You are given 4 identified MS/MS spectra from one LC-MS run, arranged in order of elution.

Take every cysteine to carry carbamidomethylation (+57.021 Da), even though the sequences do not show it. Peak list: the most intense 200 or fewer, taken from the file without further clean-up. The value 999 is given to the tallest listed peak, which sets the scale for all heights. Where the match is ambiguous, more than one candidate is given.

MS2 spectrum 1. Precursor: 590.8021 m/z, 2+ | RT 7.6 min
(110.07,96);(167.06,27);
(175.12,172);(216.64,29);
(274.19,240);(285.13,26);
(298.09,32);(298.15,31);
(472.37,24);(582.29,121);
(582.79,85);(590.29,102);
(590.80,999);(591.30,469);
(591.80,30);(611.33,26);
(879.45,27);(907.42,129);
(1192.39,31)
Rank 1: HFREHAEVR - 0.98
Modified residues: none | Share of listed intensity explained: 90% | Bond coverage: 4 of 8 | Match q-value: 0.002 | Precursor neutral mass: 1179.590 Da | Order taken from the database: H1-F2, R3-E4, H5-E7
Peak assignments:
110.07: Imm-H
175.12: y1
274.19: y2
285.13: b2
582.29: precursor-NH3(2+)
582.79: precursor-NH3(2+) iso1
590.80: precursor(2+)
591.30: precursor(2+) iso1
591.80: precursor(2+) iso2
611.33: y5
879.45: y7-NH3
907.42: b7

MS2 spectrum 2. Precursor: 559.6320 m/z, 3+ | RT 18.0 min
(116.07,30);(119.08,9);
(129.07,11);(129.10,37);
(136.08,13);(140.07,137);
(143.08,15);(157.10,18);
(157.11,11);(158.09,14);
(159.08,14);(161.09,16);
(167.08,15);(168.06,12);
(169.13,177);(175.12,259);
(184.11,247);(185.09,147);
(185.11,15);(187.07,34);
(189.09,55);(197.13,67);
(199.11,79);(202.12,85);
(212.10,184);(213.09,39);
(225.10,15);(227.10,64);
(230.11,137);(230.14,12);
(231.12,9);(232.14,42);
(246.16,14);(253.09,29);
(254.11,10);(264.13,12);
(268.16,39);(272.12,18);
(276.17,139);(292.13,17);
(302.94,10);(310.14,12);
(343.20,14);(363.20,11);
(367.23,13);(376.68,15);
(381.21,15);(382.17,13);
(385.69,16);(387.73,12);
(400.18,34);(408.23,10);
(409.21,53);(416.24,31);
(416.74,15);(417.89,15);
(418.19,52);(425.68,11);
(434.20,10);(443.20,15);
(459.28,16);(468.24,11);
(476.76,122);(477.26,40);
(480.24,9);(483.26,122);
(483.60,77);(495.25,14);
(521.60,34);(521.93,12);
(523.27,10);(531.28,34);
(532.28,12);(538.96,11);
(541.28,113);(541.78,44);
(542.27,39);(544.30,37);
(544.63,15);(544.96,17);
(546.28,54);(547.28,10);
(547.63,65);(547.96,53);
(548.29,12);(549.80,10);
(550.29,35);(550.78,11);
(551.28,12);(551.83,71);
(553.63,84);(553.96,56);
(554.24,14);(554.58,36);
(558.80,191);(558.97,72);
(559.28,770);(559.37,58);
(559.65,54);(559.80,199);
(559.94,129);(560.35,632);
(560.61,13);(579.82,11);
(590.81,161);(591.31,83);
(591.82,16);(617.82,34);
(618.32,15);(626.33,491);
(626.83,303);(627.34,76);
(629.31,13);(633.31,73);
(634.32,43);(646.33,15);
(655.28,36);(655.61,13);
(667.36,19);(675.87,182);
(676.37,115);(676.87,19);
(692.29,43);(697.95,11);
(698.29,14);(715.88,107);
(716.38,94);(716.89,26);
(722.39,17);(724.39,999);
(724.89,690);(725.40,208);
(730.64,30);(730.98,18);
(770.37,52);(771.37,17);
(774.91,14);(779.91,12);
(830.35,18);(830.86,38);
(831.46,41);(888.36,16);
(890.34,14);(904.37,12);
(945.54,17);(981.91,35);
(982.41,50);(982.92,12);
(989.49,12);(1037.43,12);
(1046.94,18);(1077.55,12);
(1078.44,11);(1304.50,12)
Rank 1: QTPVAVEHQVEQRR - 0.99
Modified residues: none | Share of listed intensity explained: 52% | Bond coverage: 10 of 13 | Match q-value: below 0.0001 | Precursor neutral mass: 1675.874 Da | Order taken from the database: Q9-E11, Q12-R13
Peak assignments:
157.11: y1-H2O
158.09: y1-NH3
169.13: internal PV-CO
175.12: y1
197.13: internal PV
199.11: internal TP
202.12: a2
212.10: b2-H2O
213.09: b2-NH3
230.11: b2
230.14: y3(2+)
231.12: b2 iso1
268.16: internal PVA
310.14: b3-NH3
367.23: internal PVAV
408.23: y6(2+)
459.28: y3
468.24: y7-NH3(2+)
476.76: y7(2+)
477.26: y7(2+) iso1
480.24: b5-NH3
483.26: y12(3+)
483.60: y12(3+) iso1
541.28: y8(2+)
541.78: y8(2+) iso1
553.63: precursor-H2O(3+)
590.81: y9(2+)
591.31: y9(2+) iso1
591.82: y9(2+) iso2
617.82: y10-NH3(2+)
618.32: y10-NH3(2+) iso1
626.33: y10(2+)
626.83: y10(2+) iso1
627.34: y10(2+) iso2
667.36: y11-NH3(2+)
675.87: y11(2+)
676.37: y11(2+) iso1
676.87: y11(2+) iso2
715.88: y12-NH3(2+)
716.38: y12-NH3(2+) iso1
716.89: y12-NH3(2+) iso2
724.39: y12(2+)
724.89: y12(2+) iso1
725.40: y12(2+) iso2
774.91: y13(2+)

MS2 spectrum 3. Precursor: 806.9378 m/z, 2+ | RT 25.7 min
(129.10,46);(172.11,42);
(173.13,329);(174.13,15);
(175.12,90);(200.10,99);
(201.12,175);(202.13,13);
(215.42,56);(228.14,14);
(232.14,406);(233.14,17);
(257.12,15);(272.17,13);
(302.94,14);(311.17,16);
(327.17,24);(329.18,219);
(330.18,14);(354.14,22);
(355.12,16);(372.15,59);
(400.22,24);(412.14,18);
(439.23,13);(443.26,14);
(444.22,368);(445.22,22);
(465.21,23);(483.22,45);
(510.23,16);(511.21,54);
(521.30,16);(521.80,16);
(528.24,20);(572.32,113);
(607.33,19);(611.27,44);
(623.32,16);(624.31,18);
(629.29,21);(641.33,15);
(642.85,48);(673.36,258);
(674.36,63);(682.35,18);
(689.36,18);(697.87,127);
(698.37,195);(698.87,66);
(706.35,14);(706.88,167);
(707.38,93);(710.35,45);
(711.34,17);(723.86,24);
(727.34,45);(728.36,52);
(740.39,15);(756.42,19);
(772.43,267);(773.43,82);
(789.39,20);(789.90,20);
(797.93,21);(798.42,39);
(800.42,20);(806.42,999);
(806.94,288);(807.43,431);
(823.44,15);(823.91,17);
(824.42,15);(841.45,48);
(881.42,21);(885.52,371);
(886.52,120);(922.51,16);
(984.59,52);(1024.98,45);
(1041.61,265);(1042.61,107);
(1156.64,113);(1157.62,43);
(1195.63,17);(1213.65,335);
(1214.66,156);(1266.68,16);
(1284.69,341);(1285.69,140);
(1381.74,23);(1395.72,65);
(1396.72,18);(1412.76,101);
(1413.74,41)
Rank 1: TVQAGDGVIVTKPDGR - 0.99
Modified residues: none | Share of listed intensity explained: 74% | Bond coverage: 14 of 15 | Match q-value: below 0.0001 | Precursor neutral mass: 1611.861 Da | Order taken from the database: P13-D14
Peak assignments:
172.11: internal QA-CO
173.13: a2
174.13: a2 iso1
175.12: y1
200.10: internal QA
201.12: b2
202.13: b2 iso1
228.14: internal VQ
232.14: y2
233.14: y2 iso1
257.12: internal QAG
311.17: b3-H2O
329.18: b3
330.18: b3 iso1
372.15: internal QAGD
400.22: b4
439.23: b5-H2O
443.26: y8(2+)
444.22: y4
445.22: y4 iso1
521.30: y10(2+)
521.80: y10(2+) iso1
572.32: y5
607.33: y12(2+)
611.27: b7-H2O
629.29: b7
642.85: y13(2+)
673.36: y6
674.36: y6 iso1
697.87: y14-H2O(2+)
698.37: y14-NH3(2+)
698.87: y14-NH3(2+) iso1
706.88: y14(2+)
707.38: y14(2+) iso1
710.35: b8-H2O
711.34: b8-NH3
728.36: b8
756.42: y15(2+)
772.43: y7
773.43: y7 iso1
797.93: precursor-H2O(2+)
798.42: precursor-NH3(2+)
806.94: precursor(2+)
823.44: b9-H2O
824.42: b9-NH3
841.45: b9
885.52: y8
886.52: y8 iso1
922.51: b10-H2O
984.59: y9
1041.61: y10
1042.61: y10 iso1
1156.64: y11
1195.63: y12-H2O
1213.65: y12
1214.66: y12 iso1
1284.69: y13
1285.69: y13 iso1
1381.74: b14
1395.72: y14-NH3
1396.72: y14-NH3 iso1
1412.76: y14

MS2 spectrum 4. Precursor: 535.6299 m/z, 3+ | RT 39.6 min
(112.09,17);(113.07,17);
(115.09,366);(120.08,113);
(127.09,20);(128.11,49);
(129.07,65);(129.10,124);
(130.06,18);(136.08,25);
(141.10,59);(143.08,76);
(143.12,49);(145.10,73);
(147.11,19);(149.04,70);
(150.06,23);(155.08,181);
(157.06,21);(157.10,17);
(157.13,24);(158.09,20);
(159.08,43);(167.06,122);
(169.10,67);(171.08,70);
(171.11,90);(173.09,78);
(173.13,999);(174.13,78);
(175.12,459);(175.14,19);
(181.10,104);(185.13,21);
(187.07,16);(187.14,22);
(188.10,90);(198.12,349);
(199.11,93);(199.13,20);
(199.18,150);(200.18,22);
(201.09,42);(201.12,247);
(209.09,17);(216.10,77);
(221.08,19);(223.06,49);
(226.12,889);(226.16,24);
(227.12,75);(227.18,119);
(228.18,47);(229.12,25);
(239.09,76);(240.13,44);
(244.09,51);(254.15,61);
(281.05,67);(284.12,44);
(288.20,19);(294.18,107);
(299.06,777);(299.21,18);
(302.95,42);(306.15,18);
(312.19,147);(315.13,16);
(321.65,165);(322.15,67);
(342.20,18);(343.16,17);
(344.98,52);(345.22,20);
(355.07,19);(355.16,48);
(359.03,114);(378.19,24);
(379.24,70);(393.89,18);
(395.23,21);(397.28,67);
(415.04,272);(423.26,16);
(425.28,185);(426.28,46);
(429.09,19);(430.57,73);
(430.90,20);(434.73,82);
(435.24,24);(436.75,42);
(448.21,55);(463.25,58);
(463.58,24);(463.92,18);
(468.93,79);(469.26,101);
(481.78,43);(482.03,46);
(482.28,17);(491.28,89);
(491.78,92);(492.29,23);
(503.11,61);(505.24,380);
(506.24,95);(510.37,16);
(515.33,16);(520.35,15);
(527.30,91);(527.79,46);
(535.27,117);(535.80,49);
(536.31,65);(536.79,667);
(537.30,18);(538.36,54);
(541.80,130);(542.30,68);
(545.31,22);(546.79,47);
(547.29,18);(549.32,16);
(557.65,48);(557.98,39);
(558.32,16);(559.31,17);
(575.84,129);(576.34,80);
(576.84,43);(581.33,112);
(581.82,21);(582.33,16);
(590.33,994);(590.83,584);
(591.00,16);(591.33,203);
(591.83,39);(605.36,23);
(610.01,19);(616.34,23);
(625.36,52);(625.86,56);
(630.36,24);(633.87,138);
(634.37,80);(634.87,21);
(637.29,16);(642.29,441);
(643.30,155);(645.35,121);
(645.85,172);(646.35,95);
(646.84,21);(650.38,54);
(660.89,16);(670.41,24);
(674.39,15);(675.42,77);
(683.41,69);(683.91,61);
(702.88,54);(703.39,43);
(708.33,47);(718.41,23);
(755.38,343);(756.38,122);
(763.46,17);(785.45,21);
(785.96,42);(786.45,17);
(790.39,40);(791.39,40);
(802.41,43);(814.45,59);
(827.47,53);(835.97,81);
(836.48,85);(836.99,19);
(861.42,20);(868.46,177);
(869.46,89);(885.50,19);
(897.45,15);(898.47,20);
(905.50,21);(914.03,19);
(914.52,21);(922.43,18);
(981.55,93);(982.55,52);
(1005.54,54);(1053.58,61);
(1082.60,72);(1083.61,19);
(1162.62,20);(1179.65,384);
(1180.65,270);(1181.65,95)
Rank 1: TVPQPTLLLHGSADR - 0.99
Modified residues: none | Share of listed intensity explained: 59% | Bond coverage: 11 of 14 | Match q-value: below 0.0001 | Precursor neutral mass: 1603.868 Da | Order taken from the database: T1-V2, P3-Q4, A13-D14
Peak assignments:
112.09: Imm-R-NH3
158.09: y1-NH3
159.08: internal SA
171.11: internal PT-CO
173.13: a2
174.13: a2 iso1
175.12: y1
175.14: a2 iso2
181.10: y3(2+)
187.07: internal AD
198.12: internal PQ-CO
199.11: internal PT
199.13: internal PQ-CO iso1
199.18: internal LL-CO
200.18: internal LL-CO iso1
201.12: b2
216.10: y4-NH3(2+)
226.12: internal PQ
227.12: internal PQ iso1
227.18: internal LL
228.18: internal LL iso1
294.18: internal PTL-H2O
312.19: internal PTL
321.65: y6(2+)
322.15: y6(2+) iso1
378.19: y7(2+)
425.28: internal PTLL
426.28: internal PTLL iso1
434.73: y8(2+)
435.24: y8(2+) iso1
448.21: y4
468.93: y13(3+)
469.26: y13(3+) iso1
491.28: y9(2+)
491.78: y9(2+) iso1
492.29: y9(2+) iso2
505.24: y5
506.24: y5 iso1
537.30: internal PQPTL
538.36: internal PTLLL
541.80: y10(2+)
542.30: y10(2+) iso1
581.33: y11-H2O(2+)
581.82: y11-H2O(2+) iso1
582.33: y11-H2O(2+) iso2
590.33: y11(2+)
590.83: y11(2+) iso1
591.33: y11(2+) iso2
591.83: y11(2+) iso3
642.29: y6
643.30: y6 iso1
645.35: y12-H2O(2+)
645.85: y12-NH3(2+)
646.35: y12-NH3(2+) iso1
650.38: internal PQPTLL
675.42: internal PTLLLH
702.88: y13(2+)
703.39: y13(2+) iso1
755.38: y7
756.38: y7 iso1
868.46: y8
869.46: y8 iso1
981.55: y9
982.55: y9 iso1
1082.60: y10
1083.61: b10-NH3
1162.62: y11-NH3
1179.65: y11
1180.65: y11 iso1
1181.65: y11 iso2

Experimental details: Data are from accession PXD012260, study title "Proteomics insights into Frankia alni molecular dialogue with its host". The analysed material came from Frankia alni ACN14a. Sample details: strain: ACN14a. Proteolytic enzyme: trypsin. MS/MS acquired on Q Exactive.